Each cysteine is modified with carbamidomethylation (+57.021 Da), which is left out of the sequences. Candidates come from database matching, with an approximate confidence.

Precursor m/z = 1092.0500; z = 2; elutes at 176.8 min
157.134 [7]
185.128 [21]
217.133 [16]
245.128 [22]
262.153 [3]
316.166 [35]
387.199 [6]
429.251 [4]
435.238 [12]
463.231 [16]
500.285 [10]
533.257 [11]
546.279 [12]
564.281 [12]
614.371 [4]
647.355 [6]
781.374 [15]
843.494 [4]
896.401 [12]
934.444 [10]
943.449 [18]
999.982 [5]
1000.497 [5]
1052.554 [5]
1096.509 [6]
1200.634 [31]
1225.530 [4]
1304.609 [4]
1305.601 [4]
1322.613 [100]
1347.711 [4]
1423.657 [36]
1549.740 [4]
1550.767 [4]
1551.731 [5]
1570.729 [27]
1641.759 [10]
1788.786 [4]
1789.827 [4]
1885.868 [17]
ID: ALLPFAFTPESLDTFEQEK (0.99)
Modified residues: none | Chemical formula: C102H151N21O32 | Matched intensity: 75% | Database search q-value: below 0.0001
Peak identities: {"y4": 533.257, "y6": 781.374, "y7": 896.401, "y9": 1096.509, "y11": 1322.613, "y12": 1423.657, "y13": 1570.729, "y14": 1641.759, "y16": 1885.868, "y16 2+": 943.449, "y17 2+": 999.982, "b2": 185.128, "y11-H2O": 1304.609, "y16-H2O 2+": 934.444, "a2": 157.134, "int(PF-CO)": 217.133, "int(PF)": 245.128, "int(PFA)": 316.166, "int(LPFA)": 429.251, "int(PFAF)": 463.231, "int(PFAFT)": 564.281}

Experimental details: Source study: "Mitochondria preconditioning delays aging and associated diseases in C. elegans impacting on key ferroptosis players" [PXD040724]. Source species: Caenorhabditis elegans. Sample details: material: whole worms; extract: tryptic digest of worm lysate. Digestion of the proteins employed trypsin. For these measurements the instrument was Q Exactive.